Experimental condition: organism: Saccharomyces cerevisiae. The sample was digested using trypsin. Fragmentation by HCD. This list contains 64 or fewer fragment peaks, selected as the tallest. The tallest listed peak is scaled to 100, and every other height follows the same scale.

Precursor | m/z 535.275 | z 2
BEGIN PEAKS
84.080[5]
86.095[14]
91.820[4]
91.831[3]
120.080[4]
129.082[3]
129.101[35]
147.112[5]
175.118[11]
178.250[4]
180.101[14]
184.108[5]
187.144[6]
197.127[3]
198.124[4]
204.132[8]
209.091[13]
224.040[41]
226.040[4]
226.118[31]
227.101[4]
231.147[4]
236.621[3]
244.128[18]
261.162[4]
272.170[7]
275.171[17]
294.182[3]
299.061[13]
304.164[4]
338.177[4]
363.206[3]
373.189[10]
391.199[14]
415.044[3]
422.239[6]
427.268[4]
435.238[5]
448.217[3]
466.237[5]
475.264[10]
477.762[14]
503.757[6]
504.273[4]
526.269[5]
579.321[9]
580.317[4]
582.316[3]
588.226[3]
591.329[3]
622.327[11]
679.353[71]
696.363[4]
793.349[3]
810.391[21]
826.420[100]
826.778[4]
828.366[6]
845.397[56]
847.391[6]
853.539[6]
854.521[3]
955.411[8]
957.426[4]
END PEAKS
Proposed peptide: DKFGFSNVR
Assignment confidence: 0.99
Intensity explained: 44% | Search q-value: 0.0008 | Residues whose order the peaks leave open: S6-V8
Peak identities: 826.420 y7, 679.353 y6, 226.118 b2-H2O, 244.128 b2, 391.199 b3, 477.762 y8²⁺, 622.327 y5, 175.118 y1, 475.264 y4, 373.189 b3-H2O, 526.269 prec-H2O²⁺, 84.080 immonium K-NH3, 227.101 b2-NH3, 120.080 immonium F, 448.217 b4, 363.206 a3